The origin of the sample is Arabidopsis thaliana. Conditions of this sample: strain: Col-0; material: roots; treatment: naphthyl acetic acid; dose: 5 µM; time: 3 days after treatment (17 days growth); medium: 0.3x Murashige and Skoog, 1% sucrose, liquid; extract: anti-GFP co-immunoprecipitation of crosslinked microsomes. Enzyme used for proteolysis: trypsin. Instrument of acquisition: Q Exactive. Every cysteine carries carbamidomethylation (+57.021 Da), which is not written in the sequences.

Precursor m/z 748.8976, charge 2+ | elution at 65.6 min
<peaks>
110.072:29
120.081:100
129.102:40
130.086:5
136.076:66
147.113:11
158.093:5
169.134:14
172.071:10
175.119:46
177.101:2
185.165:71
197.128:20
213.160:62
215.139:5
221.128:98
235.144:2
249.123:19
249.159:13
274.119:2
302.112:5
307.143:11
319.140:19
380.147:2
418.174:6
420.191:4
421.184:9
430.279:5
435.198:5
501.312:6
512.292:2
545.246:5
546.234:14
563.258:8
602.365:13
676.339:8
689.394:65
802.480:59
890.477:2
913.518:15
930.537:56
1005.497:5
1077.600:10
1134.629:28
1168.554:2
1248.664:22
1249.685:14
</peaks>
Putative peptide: TFNGFQLSTAGVVR, firm, 99%
Modified residues: none
Monoisotopic mass: 1495.7783 Da
Precursor mass error: +1.5 ppm
Matched intensity: 57%
Bond coverage: 10 of 13
Observed mass: 1495.781 Da
Residues the ladder does not order: T1-F2, G11-V13
Assigned peaks:
<peaks>
110.072:29 (?)
120.081:100 (imm F)
129.102:40 (?)
130.086:5 (?)
136.076:66 (?)
147.113:11 (?)
158.093:5 (y1-NH3)
169.134:14 (?)
172.071:10 (int(NG))
175.119:46 (y1)
177.101:2 (?)
185.165:71 (?)
197.128:20 (?)
213.160:62 (?)
215.139:5 (?)
221.128:98 (a2)
235.144:2 (?)
249.123:19 (b2)
249.159:13 (?)
274.119:2 (?)
302.112:5 (?)
307.143:11 (?)
319.140:19 (int(FNG))
380.147:2 (?)
418.174:6 (?)
420.191:4 (b4)
421.184:9 (?)
430.279:5 (y4)
435.198:5 (?)
501.312:6 (y5)
512.292:2 (?)
545.246:5 (?)
546.234:14 (?)
563.258:8 (?)
602.365:13 (y6)
676.339:8 (?)
689.394:65 (y7)
802.480:59 (y8)
890.477:2 (?)
913.518:15 (y9-NH3)
930.537:56 (y9)
1005.497:5 (?)
1077.600:10 (y10)
1134.629:28 (y11)
1168.554:2 (?)
1248.664:22 (y12)
1249.685:14 (?)
</peaks>